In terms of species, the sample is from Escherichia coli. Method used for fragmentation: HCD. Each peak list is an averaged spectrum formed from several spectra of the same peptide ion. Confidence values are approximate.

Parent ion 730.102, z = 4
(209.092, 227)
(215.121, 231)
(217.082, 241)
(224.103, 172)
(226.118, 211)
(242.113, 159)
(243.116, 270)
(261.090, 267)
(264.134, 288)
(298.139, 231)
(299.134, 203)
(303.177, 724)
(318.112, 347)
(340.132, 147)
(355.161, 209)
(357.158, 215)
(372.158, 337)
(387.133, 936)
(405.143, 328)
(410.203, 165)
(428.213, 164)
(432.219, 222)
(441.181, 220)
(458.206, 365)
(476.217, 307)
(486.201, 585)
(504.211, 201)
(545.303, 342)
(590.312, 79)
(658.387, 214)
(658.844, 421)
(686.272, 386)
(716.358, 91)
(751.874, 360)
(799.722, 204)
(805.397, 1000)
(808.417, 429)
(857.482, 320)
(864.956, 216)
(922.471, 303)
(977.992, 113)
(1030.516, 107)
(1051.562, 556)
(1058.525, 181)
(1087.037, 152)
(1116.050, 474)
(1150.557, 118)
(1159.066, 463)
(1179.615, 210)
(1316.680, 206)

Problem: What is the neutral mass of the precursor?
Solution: 2916.379 Da, obtained as 4 × (m/z − 1.00728).

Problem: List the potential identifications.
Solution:
- GMESVPSGGGSQDIIADHQGHQAIIEQR - 0.99

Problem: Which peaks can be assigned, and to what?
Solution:
internal-ES: 217.082
internal-PSG-18: 224.103
internal-PSG: 242.113
internal-ME: 261.090
internal-PSGG: 299.134
y2: 303.177
b3: 318.112
b4-18: 387.133
b4: 405.143
y3: 432.219
a5: 476.217
b5-18: 486.201
b5: 504.211
y4: 545.303
y10(2+): 590.312
y5: 658.387
y11(2+): 658.844
y12(2+): 716.358
y13(2+): 751.874
y23(3+): 805.397
y14(2+): 808.417
y7: 857.482
y15(2+): 864.956
y16(2+): 922.471
y17-17(2+): 977.992
y9: 1051.562
y19(2+): 1058.525
y20(2+): 1087.037
y22-17(2+): 1150.557
y22(2+): 1159.066
y10: 1179.615
y11: 1316.680